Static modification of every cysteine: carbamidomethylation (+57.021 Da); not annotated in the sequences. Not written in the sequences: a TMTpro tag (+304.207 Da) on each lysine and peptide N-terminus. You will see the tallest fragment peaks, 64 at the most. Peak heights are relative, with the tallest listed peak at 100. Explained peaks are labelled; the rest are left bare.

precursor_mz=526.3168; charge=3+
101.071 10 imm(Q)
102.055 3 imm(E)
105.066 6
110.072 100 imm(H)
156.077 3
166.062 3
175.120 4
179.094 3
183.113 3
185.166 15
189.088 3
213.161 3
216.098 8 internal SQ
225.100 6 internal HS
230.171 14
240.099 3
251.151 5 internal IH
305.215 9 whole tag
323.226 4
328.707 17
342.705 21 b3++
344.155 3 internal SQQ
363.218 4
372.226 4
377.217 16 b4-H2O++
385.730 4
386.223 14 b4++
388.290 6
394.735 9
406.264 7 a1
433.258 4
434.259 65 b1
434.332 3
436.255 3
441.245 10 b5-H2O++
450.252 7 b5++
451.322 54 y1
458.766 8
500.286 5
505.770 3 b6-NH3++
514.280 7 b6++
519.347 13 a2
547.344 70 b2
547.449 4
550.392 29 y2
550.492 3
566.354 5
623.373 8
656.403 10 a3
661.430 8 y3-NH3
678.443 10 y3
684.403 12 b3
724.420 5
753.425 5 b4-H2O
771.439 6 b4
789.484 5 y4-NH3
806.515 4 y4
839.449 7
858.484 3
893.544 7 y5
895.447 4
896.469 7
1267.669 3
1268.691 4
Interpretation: EIHSQQVK, probability 99%
Modifications: only the fixed ones; Molecular formula: C57[13C]14H119N15[15N]4O20; Calculated monoisotopic mass: 1575.9230 Da; Intensity explained: 74%; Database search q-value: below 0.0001; From protein: Syntaxin-18 (Stx18, Q8VDS8); Protein positions: 121-128; Organism: Mus musculus; Residues the ladder does not order: none

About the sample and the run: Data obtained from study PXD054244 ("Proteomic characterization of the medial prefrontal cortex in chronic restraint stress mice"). Sample species: Mus musculus. Proteolytic enzyme: trypsin. The mass spectrometer used for acquisition was Orbitrap Fusion Lumos.